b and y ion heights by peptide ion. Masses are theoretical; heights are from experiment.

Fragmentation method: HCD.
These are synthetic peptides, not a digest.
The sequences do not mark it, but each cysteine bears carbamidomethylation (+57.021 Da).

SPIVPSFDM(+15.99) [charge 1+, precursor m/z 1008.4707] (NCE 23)
298.1761	50	b3
397.2445	90	b4
494.2973	20	b5
581.3293	20	b6
612.2334	999	y5
711.3018	130	y6
728.3978	50	b7
824.3859	10	y7
843.4247	50	b8

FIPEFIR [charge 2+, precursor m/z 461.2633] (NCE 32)
175.1190	90	y1
261.1598	60	b2
288.2030	20	y2
331.1870	470	y5^2
435.2714	270	y3
487.2551	20	b4
564.3140	300	y4
661.3668	999	y5

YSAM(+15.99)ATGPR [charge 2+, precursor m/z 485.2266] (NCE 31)
175.1190	40	y1
251.1026	250	b2
272.1717	70	y2
322.1397	80	b3
324.6603	150	y6^2
329.1932	310	y3
360.1789	110	y7^2
403.6949	40	y8^2
430.2408	480	y4
469.1751	60	b4
501.2780	999	y5
648.3134	470	y6
719.3505	599	y7
806.3825	619	y8

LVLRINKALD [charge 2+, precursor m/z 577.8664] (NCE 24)
134.0448	20	y1
213.1598	140	b2
247.1288	220	y2
318.1660	50	y3
419.2871	100	b7^2
454.8056	599	b8^2
471.7902	60	y8^2
482.3449	40	b4
511.3477	999	b9^2
521.3244	50	y9^2
560.3038	30	y5
595.4290	40	b5
673.3879	20	y6
709.4719	100	b6
829.4890	20	y7
837.5669	200	b7
908.6040	200	b8
942.5731	60	y8

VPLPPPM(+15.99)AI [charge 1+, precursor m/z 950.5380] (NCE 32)
197.1284	60	b2
310.2125	20	b3
350.1744	20	y3
407.2653	120	b4
447.2272	170	y4
504.3181	30	b5
544.2800	480	y5
641.3327	999	y6
754.4167	30	y7

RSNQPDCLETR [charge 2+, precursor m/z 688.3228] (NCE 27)
175.1190	183	y1
244.1404	21	b2
276.1666	999	y2
358.1833	43	b3
405.2092	21	y3
429.6798	11	b7^2
486.2419	140	b4
518.2933	21	y4
550.7431	21	b9^2
678.3239	827	y5
698.3217	817	b6
793.3509	11	y6
858.3523	54	b7
890.4036	86	y7
971.4363	75	b8
1018.4622	11	y8
1100.4789	655	b9
1201.5266	86	b10
1219.5372	107	y10

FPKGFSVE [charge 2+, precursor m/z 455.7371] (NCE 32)
148.0604	999	y1
245.1284	60	b2
247.1288	130	y2
332.6763	30	b6^2
373.2234	50	b3
382.2029	40	y7^2
430.2449	90	b4
577.3133	80	b5
664.3453	599	b6
666.3457	90	y6
763.4138	420	b7

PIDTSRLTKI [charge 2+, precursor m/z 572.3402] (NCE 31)
132.1019	10	y1
211.1441	180	b2
260.1969	80	y2
326.1711	130	b3
361.2445	20	y3
442.7455	30	b8^2
467.2718	40	y8^2
506.7929	190	b9^2
523.8138	50	y9^2
630.4297	20	y5
670.3519	30	b6
717.4617	70	y6
783.4359	30	b7
818.5094	210	y7
884.4836	100	b8
933.5364	999	y8
1012.5786	40	b9
1046.6205	300	y9

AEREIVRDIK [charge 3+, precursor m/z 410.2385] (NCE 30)
147.1128	140	y1
260.1969	180	y2
427.7458	50	b7^2
485.2592	999	b8^2
541.8013	40	b9^2
599.3148	20	b5